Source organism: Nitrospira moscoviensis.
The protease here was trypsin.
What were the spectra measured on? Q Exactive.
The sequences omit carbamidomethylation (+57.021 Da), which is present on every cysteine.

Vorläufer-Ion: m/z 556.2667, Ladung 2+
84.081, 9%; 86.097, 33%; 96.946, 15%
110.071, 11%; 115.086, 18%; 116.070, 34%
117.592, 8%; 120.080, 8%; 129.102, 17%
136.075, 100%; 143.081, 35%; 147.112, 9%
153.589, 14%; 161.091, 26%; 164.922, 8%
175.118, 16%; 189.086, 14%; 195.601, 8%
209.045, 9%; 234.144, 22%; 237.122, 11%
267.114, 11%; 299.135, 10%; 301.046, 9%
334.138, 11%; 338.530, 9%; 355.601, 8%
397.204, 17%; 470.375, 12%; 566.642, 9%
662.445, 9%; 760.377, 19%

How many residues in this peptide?
It has 9 residues.

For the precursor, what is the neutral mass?
The expression (m/z − 1.00728) × 2 evaluates to 1110.519 Da.

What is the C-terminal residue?
K, that is, lysine.

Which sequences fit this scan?
STYYSLYSK (prob. 99%)

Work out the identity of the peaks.
147.112 [y1 +K], 234.144 [y2 +S], 397.204 [y3 +Y], 760.377 [y6 +YSL], 189.086 [b2 +ST], 129.102 [y1-H2O], 334.138 [b3-H2O], 161.091 [a2], 84.081 [imm K-NH3], 86.097 [imm L/I], 136.075 [imm Y]

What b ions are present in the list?
b2.

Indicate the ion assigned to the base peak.
m/z 136.075: imm Y, the immonium ion of tyrosine.